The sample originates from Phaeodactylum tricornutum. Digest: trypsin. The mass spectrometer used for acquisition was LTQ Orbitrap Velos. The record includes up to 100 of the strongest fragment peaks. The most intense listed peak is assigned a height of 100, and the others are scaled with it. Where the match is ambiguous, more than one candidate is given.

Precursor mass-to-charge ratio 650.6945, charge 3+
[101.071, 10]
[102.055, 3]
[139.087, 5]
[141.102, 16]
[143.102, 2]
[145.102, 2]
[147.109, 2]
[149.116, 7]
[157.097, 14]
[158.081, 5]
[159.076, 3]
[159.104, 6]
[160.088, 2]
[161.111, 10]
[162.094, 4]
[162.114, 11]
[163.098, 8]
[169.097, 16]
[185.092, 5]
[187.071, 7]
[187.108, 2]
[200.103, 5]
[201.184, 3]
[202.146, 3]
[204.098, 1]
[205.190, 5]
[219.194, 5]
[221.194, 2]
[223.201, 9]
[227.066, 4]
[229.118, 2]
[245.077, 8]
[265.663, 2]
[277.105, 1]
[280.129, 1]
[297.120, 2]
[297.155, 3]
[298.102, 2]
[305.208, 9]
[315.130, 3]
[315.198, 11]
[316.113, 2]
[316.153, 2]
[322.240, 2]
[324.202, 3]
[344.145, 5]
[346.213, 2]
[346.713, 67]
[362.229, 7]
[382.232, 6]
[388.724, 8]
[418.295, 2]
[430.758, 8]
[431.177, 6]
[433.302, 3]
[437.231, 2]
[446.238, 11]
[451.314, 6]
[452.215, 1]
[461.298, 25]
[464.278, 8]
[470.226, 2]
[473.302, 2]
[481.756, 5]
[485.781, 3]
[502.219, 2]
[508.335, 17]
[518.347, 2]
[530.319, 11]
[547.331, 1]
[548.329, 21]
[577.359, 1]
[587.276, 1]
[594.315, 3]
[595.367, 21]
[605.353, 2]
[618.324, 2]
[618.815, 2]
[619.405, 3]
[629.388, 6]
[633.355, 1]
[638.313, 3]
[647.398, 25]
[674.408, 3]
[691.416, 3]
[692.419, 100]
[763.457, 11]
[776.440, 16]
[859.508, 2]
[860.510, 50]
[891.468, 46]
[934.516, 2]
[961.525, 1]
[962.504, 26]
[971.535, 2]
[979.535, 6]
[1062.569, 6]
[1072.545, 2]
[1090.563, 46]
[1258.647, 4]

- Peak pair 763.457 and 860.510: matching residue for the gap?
  They sit 97.053 apart, and that matches proline (P) (residue mass 97.053).

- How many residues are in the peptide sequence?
  The peptide has 14 residues.

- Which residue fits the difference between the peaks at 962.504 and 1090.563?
  gap=128.059; residue=glutamine (Q); residue mass=128.059

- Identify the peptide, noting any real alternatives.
  [iTRAQ8plex]-GVSVEDAQPAPSGK[iTRAQ8plex], 99%

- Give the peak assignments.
  y1: 451.314
y2: 508.335
y3: 595.367
y4: 692.419
y4 2+: 346.713
y5: 763.457
y5 2+: 382.232
y6: 860.510
y6 2+: 430.758
b1: 362.229
b2: 461.298
b3: 548.329
b4: 647.398
b5: 776.440
b6: 891.468
b7: 962.504
b8: 1090.563
b10: 1258.647
y3-H2O: 577.359
y4-H2O: 674.408
y7-NH3: 971.535
y7-H2O 2+: 485.781
b3-H2O: 530.319
b4-H2O: 629.388
b8-H2O: 1072.545
a2: 433.302
a4: 619.405
a8: 1062.569
int(PA-CO): 141.102
int(PS-CO): 157.097
int(DA-CO): 159.076
int(PA): 169.097
int(PS): 185.092
int(DA): 187.071
int(VS): 187.108
int(AQ): 200.103
int(ED-H2O): 227.066
int(VE): 229.118
int(ED): 245.077
int(AQP): 297.155
int(EDA-H2O): 298.102
int(DAQ): 315.130
int(EDA): 316.113
int(VED): 344.145
int(SVED): 431.177
Q immonium: 101.071
E immonium: 102.055
whole tag: 305.208

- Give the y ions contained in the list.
  y1, y2, y3, y4, y5 and y6.

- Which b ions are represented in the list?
  b1, b2, b3, b4, b5, b6, b7, b8 and b10.

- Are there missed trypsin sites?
  No, none.